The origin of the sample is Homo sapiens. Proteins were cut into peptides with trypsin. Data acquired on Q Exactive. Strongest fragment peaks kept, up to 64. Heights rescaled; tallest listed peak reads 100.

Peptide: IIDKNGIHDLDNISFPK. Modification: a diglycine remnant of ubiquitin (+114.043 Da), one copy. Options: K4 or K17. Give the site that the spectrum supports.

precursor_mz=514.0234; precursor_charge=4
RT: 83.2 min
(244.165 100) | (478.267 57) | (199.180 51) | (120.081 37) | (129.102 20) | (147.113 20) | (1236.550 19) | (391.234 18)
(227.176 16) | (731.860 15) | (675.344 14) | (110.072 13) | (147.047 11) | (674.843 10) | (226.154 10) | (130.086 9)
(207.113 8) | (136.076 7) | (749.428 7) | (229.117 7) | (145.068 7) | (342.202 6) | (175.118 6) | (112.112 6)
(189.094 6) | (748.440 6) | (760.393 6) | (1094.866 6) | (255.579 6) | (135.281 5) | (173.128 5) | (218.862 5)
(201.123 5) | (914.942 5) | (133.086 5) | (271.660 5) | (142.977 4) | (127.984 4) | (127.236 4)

For y1 at 147.113, y2 at 244.165 and y4 at 478.267, K4 gives a match and placement on K17 gives none. The peptide is IIDK(+114.04)NGIHDLDNISFPK; the site is K4.

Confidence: 0.99
Ions assigned:
244.165 → y2
478.267 → y4
199.180 → a2
120.081 → imm(F)
129.102 → y1-H2O
147.113 → y1
391.234 → y3
227.176 → b2
675.344 → b11^2 isotope
110.072 → imm(H)
674.843 → b11^2
226.154 → y2-H2O
130.086 → y1-NH3
229.117 → ID internal
342.202 → b3
173.128 → IS-CO internal
201.123 → IS internal